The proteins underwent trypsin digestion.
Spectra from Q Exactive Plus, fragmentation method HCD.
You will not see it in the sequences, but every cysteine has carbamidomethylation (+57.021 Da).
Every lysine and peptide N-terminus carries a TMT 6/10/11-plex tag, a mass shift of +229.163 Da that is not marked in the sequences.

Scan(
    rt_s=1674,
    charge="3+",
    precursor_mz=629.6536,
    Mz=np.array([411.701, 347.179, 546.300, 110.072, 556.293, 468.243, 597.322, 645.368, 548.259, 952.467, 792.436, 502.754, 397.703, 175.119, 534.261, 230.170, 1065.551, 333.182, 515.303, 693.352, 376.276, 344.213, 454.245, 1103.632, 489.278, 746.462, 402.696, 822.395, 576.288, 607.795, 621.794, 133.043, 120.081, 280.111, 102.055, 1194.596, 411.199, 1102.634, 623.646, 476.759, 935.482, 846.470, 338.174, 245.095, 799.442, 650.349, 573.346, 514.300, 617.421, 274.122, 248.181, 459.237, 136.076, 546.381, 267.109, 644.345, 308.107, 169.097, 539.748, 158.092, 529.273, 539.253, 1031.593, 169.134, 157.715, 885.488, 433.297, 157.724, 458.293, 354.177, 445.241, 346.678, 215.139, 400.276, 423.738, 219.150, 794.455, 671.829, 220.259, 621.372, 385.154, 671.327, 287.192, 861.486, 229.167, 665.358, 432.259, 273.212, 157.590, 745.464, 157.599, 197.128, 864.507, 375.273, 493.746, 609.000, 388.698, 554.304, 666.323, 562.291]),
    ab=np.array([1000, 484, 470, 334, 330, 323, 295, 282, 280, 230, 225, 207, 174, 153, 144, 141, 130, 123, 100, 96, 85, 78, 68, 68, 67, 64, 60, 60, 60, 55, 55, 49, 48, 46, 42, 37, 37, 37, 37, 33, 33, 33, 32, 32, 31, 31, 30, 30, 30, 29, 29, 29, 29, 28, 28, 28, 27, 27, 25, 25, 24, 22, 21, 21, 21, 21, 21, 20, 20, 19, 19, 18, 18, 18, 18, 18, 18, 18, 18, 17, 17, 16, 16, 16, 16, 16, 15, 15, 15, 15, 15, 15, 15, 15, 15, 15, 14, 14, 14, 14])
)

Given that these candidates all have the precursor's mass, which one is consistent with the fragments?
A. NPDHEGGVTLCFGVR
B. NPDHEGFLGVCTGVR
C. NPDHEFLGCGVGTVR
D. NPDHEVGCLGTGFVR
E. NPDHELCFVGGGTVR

Answer: E, NPDHELCFVGGGTVR. Looking at matched b and y ions, we get 10 for A, 11 for B, 11 for C, 10 for D and 20 for E.

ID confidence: 0.99
Peak annotations: 411.701: b_5 2+; 347.179: b_4 2+; 546.300: y_6; 110.072: immonium H; 556.293: b_3; 468.243: b_6 2+; 645.368: y_7; 548.259: b_7 2+; 952.467: y_9; 792.436: y_8; 175.119: y_1; 230.170: whole tag; 1065.551: y_10; 693.352: b_4; 344.213: b_1; 489.278: y_5; 402.696: b_5-H2O 2+; 822.395: b_5; 621.794: b_8 2+; 133.043: immonium C(cam); 120.081: immonium F; 280.111: int. CF-CO; 102.055: immonium E; 1194.596: y_11; 623.646: prec-H2O 3+; 935.482: b_6; 338.174: b_4-H2O 2+; 274.122: int. LC; 459.237: b_6-H2O 2+; 267.109: int. HE; 308.107: int. CF; 539.748: b_7-NH3 2+; 158.092: y_1-NH3; 529.273: y_6-NH3; 539.253: b_7-H2O 2+; 671.829: b_9 2+ iso1; 671.327: b_9 2+; 665.358: a_4; 432.259: y_4
Likely also present: TLEPEPM(+15.99)PVNCK/3 at m/z 630.34, with 376.276: y_1; 573.346: b_3; 650.349: y_3; 799.442: b_5; 846.470: y_5